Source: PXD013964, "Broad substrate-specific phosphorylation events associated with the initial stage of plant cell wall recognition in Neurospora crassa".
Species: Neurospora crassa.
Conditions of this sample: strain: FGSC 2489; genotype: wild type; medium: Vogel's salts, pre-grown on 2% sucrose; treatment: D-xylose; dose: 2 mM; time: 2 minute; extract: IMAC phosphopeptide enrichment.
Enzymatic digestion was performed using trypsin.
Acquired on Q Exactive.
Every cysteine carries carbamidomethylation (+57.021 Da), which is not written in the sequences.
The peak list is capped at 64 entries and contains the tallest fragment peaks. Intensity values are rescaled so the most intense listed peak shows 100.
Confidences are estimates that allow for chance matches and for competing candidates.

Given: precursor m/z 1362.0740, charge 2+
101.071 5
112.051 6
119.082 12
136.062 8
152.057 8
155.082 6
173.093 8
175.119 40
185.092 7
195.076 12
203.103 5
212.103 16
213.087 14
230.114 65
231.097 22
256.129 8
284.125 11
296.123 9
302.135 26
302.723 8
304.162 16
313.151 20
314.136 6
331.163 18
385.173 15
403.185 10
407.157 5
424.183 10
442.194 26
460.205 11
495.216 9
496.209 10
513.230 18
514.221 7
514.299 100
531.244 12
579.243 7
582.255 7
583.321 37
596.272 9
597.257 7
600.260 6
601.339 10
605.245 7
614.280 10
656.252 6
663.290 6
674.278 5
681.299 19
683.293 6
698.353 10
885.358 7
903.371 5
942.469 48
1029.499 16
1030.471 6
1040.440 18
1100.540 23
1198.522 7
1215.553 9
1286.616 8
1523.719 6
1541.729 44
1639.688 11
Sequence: TQTEATSDSYPGTADASPFDS(+79.97)PLER
P(correct): 0.99
PTMs: phosphorylation on S21 | Molecular formula: C111H168N29O49P | Mass error: +1.9 ppm | Bond coverage: 11 of 24 | Source protein: Delta-12 fatty acid desaturase (ods, Q7S463) | Location: 19-43
Peak identities: y4 = 514.299, b2 = 230.114, y8-H3PO4 = 942.469, y15-H3PO4 = 1541.729, y1 = 175.119, y5-H3PO4 = 583.321, internal-TEA = 302.135, b4-H2O = 442.194, y10-H3PO4 = 1100.540, internal-TE = 231.097, b3-H2O = 313.151, y5 = 681.299, y8 = 1040.440, b3 = 331.163, b5-H2O = 513.230, b2-H2O = 212.103, y2 = 304.162, y9-H3PO4 = 1029.499, b2-NH3 = 213.087, b5 = 531.244, internal-TEA-H2O = 284.125, b4 = 460.205, y15 = 1639.688, b6-H2O = 614.280, y6-H3PO4 = 698.353, internal-TEAT = 403.185, y11-H3PO4 = 1215.553, internal-PGT = 256.129, internal-AT = 173.093, y12-H3PO4 = 1286.616, b5-NH3 = 514.221, internal-SP = 185.092, y10 = 1198.522, b3-NH3 = 314.136, y5-H2O = 663.290, internal-PG = 155.082, b9-H2O = 903.371, internal-TE-CO = 203.103, Imm-Q = 101.071